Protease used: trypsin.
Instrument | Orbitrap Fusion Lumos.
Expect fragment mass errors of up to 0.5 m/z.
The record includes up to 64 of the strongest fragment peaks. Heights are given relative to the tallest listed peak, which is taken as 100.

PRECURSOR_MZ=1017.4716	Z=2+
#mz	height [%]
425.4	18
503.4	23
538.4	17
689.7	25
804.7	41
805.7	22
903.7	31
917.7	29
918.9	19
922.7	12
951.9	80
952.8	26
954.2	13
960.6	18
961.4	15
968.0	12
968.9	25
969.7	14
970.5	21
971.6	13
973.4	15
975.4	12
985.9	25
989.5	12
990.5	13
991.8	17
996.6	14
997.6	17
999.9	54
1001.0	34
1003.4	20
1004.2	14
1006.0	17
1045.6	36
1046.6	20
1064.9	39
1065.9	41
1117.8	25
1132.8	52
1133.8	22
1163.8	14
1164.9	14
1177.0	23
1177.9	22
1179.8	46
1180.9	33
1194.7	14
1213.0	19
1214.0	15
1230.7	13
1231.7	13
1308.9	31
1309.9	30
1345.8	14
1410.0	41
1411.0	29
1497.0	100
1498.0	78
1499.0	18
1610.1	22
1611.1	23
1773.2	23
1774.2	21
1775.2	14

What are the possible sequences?
NM[+15.9949]YLSTEDFLDSVAGDLK, probability 99%

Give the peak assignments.
- 1497.0: y14
- 951.9: y17-H2O²⁺
- 1498.0: y14 M+1
- 1179.8: y11
- 1410.0: y13
- 804.7: y8
- 1064.9: y10
- 1180.9: y11 M+1
- 1308.9: y12
- 1309.9: y12 M+1
- 1411.0: y13 M+1
- 917.7: y9
- 689.7: y7
- 1117.8: b9
- 1773.2: y16
- 503.4: y5
- 1611.1: y15 M+1
- 805.7: y8 M+1
- 1610.1: y15
- 1774.2: y16 M+1
- 918.9: y9 M+1
- 425.4: b3
- 538.4: b4
- 1345.8: b11
- 1230.7: b10
- 1231.7: b10 M+1

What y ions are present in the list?
y5, y7, y8, y9, y10, y11, y12, y13, y14, y15 and y16.